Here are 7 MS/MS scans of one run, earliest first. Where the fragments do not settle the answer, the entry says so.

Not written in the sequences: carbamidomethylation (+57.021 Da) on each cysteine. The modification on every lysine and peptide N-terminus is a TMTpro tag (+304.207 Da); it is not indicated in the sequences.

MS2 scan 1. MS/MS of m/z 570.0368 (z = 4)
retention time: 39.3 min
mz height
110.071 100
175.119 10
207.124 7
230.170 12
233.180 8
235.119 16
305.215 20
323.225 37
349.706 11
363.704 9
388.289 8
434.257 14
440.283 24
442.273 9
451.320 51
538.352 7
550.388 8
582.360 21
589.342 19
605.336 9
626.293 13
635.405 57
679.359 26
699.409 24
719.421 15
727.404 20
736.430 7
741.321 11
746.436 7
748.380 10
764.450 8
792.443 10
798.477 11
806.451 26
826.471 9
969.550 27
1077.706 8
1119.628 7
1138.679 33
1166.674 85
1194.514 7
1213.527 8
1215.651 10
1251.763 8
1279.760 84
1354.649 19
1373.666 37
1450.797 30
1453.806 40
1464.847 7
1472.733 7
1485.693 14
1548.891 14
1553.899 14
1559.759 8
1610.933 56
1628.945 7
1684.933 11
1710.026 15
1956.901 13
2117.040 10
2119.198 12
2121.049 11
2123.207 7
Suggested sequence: not identified

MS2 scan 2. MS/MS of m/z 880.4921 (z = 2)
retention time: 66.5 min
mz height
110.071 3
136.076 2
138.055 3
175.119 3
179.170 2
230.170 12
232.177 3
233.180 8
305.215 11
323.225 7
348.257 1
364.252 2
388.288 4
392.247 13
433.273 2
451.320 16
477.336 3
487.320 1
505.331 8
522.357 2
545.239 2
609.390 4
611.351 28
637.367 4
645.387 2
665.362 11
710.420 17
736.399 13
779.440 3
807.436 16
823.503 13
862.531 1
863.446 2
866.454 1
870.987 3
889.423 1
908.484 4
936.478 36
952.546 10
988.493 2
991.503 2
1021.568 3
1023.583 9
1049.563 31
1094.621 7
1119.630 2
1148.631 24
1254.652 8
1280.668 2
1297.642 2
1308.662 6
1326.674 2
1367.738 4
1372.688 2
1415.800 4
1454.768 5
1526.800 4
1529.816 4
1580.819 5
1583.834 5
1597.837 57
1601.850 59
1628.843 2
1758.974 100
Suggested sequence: no reliable match

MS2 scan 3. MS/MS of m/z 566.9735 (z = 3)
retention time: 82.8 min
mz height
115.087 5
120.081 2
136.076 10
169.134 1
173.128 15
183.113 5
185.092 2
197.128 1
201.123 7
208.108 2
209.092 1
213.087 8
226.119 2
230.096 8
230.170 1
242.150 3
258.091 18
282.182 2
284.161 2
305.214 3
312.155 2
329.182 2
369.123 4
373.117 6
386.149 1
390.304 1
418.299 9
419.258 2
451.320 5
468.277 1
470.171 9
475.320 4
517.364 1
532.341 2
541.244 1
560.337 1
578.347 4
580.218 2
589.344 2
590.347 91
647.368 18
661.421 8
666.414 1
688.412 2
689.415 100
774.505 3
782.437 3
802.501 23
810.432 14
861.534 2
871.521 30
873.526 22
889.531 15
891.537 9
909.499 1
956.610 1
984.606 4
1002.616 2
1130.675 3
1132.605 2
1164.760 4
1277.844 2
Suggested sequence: no reliable match

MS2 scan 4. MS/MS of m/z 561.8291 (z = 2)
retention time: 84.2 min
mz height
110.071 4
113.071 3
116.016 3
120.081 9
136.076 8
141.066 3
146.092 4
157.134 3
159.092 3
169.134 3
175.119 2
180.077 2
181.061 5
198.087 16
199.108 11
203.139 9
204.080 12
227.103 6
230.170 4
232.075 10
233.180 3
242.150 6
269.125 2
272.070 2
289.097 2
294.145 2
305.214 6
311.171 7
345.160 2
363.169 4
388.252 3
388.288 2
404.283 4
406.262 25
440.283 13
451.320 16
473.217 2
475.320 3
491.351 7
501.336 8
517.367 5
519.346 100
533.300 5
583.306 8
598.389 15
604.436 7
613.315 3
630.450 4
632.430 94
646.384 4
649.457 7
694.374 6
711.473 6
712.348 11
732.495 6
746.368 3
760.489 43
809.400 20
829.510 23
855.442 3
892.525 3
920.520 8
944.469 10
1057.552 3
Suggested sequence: no peptide assigned

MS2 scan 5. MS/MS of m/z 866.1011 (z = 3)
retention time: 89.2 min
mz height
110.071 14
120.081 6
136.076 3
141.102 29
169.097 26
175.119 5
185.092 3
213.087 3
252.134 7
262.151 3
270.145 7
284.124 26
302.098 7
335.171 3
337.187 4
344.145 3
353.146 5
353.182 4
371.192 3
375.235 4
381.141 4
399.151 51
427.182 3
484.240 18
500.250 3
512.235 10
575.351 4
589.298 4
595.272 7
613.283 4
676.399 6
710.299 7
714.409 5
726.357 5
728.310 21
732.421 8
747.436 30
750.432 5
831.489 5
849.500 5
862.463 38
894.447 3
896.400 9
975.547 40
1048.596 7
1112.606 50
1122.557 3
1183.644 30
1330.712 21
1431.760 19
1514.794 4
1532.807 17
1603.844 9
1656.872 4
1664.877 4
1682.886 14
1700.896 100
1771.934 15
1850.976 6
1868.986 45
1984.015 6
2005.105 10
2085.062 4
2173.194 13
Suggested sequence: no reliable match

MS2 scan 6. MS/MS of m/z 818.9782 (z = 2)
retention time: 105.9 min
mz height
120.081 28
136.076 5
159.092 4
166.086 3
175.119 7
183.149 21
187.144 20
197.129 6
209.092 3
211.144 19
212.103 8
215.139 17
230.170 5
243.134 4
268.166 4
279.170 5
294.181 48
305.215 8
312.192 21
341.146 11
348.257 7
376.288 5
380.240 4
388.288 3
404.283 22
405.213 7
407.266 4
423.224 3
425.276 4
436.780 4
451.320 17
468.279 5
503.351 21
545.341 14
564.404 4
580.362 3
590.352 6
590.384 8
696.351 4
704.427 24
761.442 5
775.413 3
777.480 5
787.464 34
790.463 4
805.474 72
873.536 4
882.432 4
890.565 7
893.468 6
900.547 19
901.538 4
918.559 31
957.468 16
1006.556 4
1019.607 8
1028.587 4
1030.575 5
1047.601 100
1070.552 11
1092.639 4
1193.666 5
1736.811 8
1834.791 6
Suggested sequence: none found

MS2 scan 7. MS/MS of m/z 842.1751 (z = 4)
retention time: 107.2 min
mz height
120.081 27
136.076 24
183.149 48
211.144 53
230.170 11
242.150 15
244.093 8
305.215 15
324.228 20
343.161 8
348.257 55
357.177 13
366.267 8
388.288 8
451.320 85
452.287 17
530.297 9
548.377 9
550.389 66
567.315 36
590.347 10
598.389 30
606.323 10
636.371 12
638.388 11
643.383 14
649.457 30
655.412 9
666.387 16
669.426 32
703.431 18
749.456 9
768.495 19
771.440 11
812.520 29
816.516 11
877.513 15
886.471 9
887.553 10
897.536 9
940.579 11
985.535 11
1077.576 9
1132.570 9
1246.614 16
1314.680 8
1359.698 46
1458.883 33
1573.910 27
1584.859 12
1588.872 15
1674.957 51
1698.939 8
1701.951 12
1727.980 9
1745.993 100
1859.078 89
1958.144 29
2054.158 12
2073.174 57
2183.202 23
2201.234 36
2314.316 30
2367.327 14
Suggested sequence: no peptide assigned

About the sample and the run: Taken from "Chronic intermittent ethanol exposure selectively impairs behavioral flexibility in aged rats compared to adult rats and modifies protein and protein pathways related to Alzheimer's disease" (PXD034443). The biological material was derived from Rattus norvegicus. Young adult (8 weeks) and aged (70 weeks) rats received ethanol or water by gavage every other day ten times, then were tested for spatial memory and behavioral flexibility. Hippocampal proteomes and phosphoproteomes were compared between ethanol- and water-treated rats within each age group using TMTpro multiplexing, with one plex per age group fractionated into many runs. The sample: material: hippocampus; time: aged (70 weeks old at start); tmt mix: ethanol gavage and water gavage rats; fraction: 7. The digest was prepared with trypsin. Acquired on Q Exactive HF.